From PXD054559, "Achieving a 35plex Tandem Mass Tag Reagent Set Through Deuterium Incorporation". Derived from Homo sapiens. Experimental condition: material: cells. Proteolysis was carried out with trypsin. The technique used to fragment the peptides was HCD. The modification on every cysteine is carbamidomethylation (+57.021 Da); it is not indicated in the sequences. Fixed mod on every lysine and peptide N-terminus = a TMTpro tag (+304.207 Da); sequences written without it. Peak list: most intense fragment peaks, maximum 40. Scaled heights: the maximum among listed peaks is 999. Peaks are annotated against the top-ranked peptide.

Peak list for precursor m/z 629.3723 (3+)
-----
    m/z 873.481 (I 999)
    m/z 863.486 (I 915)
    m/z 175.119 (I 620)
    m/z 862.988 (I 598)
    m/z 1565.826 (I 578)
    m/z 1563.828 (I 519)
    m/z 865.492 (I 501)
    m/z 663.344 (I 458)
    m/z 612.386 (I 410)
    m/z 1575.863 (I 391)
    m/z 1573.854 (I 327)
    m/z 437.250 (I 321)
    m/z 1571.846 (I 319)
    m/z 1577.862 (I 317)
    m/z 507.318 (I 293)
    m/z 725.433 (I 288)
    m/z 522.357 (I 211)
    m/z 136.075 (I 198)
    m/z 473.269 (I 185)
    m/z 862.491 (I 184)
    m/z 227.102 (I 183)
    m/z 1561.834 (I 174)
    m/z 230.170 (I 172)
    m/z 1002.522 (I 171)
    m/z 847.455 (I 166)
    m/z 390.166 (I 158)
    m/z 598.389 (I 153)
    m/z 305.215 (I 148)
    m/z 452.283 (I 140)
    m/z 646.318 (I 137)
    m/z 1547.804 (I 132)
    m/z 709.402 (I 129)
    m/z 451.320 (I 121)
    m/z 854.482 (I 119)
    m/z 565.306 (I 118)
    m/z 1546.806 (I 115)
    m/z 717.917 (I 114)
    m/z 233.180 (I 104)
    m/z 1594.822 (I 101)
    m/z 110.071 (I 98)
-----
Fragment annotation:
immonium Y: 136.075
y1: 175.119
tag ion: 305.215
int PEY: 390.166
y3: 437.250
b1: 452.283
b3++: 507.318
b5++: 612.386
y5-NH3: 646.318
y5: 663.344
y9-NH3++: 709.402
y9++: 717.917
b7++: 725.433
y7: 873.481
y8: 1002.522
Putative peptide: FKEPLPEYVR
Match probability: 99%
Modified residues: only the fixed ones
Formula: C77[13C]14H142N16[15N]4O22
Explained intensity: 40%
Protein's organism: Homo sapiens
Measured neutral mass: 1885.095 Da
Stretches of unproven order: P4-L5, P6-E7, Y8-V9